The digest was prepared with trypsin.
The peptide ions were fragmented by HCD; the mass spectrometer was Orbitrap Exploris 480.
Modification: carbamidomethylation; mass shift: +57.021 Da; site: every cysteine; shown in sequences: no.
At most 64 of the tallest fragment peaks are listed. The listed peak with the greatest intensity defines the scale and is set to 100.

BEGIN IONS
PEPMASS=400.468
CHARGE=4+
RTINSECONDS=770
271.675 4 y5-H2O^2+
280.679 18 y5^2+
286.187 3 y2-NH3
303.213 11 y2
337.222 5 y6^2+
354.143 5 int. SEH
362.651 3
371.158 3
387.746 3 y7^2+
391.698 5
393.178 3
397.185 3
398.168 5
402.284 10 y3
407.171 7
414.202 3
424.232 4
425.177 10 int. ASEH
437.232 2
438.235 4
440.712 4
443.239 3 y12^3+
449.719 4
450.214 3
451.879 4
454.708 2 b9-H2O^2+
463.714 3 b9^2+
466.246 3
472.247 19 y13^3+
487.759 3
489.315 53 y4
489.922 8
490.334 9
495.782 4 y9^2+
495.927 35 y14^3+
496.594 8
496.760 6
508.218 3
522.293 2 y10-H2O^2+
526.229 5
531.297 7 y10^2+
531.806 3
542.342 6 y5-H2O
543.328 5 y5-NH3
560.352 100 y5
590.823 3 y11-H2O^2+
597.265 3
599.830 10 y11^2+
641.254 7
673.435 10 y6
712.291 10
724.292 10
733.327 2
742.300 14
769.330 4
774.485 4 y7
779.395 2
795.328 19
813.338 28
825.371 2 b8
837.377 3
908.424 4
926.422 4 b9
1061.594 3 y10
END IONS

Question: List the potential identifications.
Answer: LASEHATDTIASVKR
Confidence: secure, 99%
Other contenders: none in contention

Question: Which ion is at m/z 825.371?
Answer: The m/z 825.371 peak is b8, meaning the first 8 residues (LASEHATD), charge 1+.

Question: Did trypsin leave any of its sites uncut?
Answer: 1 (after K14).

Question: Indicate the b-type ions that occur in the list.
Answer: b8 and b9.

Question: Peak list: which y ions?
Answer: y2, y3, y4, y5, y6, y7, y9, y10, y11, y12, y13 and y14.